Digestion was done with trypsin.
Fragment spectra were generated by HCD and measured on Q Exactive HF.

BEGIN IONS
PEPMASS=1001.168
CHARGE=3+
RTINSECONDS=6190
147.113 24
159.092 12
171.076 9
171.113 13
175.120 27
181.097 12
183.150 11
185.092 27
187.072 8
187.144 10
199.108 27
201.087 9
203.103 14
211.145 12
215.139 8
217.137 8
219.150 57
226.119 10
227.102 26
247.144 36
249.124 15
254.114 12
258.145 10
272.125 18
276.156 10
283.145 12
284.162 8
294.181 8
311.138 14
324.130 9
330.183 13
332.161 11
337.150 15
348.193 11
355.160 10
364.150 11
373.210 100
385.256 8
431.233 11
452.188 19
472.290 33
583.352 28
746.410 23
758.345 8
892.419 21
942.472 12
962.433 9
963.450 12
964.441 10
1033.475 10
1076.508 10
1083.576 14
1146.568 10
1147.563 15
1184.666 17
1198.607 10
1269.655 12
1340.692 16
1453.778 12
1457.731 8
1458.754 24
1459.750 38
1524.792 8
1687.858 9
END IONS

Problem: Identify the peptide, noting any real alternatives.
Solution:
1. VFTTSTISGGYAEYALAADHTVYPLPEK (0.99)

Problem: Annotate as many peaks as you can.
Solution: 373.210 y3; 219.150 a2; 247.144 b2; 583.352 y5; 147.113 y1; 746.410 y6; 1340.692 y12; 1083.576 y9; 330.183 b3-H2O; 1269.655 y11; 1453.778 y13; 431.233 b4-H2O; 364.150 internal YAE; 348.193 b3; 276.156 y2; 1198.607 y10; 258.145 y2-H2O; 1687.858 y15; 324.130 internal ADH; 1524.792 y14

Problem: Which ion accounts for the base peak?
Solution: m/z 373.210, ion y3, the last 3 residues (PEK), charge 1+.

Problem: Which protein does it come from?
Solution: Enoyl reductase (ER) domain-containing protein (CRYZ, A0ABI7XTE9), residues 114 to 141.